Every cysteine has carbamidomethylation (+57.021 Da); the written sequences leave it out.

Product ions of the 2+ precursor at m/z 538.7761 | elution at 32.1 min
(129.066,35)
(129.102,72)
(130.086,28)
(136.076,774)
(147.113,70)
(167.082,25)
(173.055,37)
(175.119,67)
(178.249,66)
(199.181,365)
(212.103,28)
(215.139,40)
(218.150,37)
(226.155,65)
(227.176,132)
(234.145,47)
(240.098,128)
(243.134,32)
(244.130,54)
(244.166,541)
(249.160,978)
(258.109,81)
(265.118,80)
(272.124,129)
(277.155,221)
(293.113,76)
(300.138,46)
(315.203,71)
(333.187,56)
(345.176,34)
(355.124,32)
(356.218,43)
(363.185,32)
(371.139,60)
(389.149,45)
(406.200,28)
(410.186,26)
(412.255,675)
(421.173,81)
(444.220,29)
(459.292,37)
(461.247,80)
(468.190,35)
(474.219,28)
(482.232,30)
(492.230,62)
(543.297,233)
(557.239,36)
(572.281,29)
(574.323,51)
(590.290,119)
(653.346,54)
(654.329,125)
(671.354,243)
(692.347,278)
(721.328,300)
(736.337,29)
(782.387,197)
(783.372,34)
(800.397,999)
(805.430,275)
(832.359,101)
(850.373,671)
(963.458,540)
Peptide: LYEQMPAPK
ID confidence: 99%
Calculated monoisotopic mass: 1075.5372 Da
Precursor mass error: +0.4 ppm
Share of listed intensity explained: 65%
Neutral mass: 1075.538 Da
Order not shown by the fragments: none
Fragment ions: {"y1-H2O": 129.102, "y1-NH3": 130.086, "imm Y": 136.076, "y1": 147.113, "y2-H2O": 226.155, "internal-EQ-H2O": 240.098, "y2": 244.166, "a2": 249.160, "internal-EQ": 258.109, "internal-YE-CO": 265.118, "b2": 277.155, "internal-YE": 293.113, "internal-MPA": 300.138, "y3": 315.203, "internal-EQM-H2O": 371.139, "internal-EQM": 389.149, "b3": 406.200, "y4": 412.255, "internal-YEQ": 421.173, "y8²⁺": 482.232, "y5": 543.297, "y6-NH3": 654.329, "y6": 671.354, "y7-H2O": 782.387, "y7-NH3": 783.372, "y7": 800.397, "y8": 963.458}

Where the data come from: The sample originates from Moorella thermoacetica ATCC 39073. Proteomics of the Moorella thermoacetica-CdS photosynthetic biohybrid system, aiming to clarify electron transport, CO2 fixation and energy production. Sample conditions: strain: ATCC 39073. The enzyme used for digestion was trypsin. MS instrument: Orbitrap Fusion Lumos | fragmentation: HCD.